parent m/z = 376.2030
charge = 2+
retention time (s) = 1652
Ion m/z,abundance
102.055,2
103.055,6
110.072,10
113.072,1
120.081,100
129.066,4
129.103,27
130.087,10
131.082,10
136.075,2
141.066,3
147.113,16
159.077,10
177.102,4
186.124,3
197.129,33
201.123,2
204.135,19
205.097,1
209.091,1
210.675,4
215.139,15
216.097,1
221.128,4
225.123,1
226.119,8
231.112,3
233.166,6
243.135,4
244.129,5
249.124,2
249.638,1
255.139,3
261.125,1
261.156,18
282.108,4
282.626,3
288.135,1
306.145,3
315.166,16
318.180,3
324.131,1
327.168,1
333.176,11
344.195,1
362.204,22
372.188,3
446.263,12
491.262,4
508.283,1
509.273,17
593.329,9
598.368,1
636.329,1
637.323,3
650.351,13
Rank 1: TGFIEGK
Confidence in the match: very high
Modifications: none | Chemical formula: C34H54N8O11 | Error: +0.3 ppm | Share of listed intensity explained: 62% | Bonds covered: 6 of 6 | Order not fixed by the main ion series: none
What each peak is: immonium F = 120.08 | y1-H2O = 129.10 | y2 = 204.14 | y3-H2O = 315.17 | y1 = 147.11 | IE-CO internal = 215.14 | y6 = 650.35 | y4 = 446.26 | y3 = 333.18 | b2 = 159.08 | a2 = 131.08 | y1-NH3 = 130.09 | y5 = 593.33 | GF-CO internal = 177.10 | IE internal = 243.14 | GFI internal = 318.18 | y2-H2O = 186.12 | b2-H2O = 141.07 | b3 = 306.15 | immonium E = 102.06 | GF internal = 205.10 | IE-H2O internal = 225.12 | b3-H2O = 288.14

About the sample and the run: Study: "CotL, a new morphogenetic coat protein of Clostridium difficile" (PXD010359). The biological material was derived from Clostridioides difficile 630. Experimental condition: strain: 630; material: spores; extract: total spore proteins, urea 8 M. Proteolysis: trypsin. Instrument: Q Exactive HF, HCD.